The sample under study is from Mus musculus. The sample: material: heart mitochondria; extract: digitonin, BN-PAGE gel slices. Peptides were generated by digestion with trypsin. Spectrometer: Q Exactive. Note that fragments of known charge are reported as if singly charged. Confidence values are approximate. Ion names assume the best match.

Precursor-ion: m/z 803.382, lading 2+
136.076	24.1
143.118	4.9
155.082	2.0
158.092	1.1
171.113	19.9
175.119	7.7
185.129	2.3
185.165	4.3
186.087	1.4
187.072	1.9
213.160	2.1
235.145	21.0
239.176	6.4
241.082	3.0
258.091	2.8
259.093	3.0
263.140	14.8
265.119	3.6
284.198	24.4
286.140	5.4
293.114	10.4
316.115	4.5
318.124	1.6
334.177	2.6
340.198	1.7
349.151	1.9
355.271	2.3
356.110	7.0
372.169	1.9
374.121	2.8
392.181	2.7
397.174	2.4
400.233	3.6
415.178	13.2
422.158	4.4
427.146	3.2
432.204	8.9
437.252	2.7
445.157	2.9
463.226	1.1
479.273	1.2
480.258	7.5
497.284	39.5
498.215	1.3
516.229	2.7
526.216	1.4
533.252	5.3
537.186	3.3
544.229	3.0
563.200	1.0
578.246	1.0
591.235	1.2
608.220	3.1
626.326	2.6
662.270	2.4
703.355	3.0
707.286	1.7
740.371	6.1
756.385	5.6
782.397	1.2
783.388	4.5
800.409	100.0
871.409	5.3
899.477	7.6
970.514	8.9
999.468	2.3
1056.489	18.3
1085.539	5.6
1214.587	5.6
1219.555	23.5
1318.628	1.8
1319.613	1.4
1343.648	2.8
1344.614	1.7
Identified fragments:
m/z 136.076: Imm-Y
m/z 143.118: internal-AV-CO
m/z 155.082: internal-PG
m/z 158.092: y1-NH3
m/z 171.113: internal-AV
m/z 175.119: y1
m/z 187.072: internal-DA
m/z 235.145: a2
m/z 241.082: internal-EE-H2O
m/z 258.091: internal-PC(cam)
m/z 259.093: internal-EE
m/z 263.140: b2
m/z 265.119: internal-YE-CO
m/z 286.140: internal-DAV
m/z 293.114: internal-YE
m/z 316.115: internal-EDA
m/z 318.124: y2-NH3
m/z 356.110: internal-EED-H2O
m/z 374.121: internal-EED
m/z 392.181: b3
m/z 415.178: y3-NH3
m/z 422.158: internal-YEE
m/z 432.204: y3
m/z 445.157: internal-EEDA
m/z 516.229: y4-NH3
m/z 533.252: y4
m/z 537.186: internal-YEED
m/z 703.355: y6
m/z 707.286: b6
m/z 782.397: y7-H2O
m/z 783.388: y7-NH3
m/z 800.409: y7
m/z 899.477: y8
m/z 970.514: y9
m/z 1085.539: y10
m/z 1214.587: y11
Sequence: VYEEDAVPGLTPC(cam)R (secure, 99%)
Modifications: carbamidomethylation on C13
Calculated monoisotopic mass: 1604.7505 Da
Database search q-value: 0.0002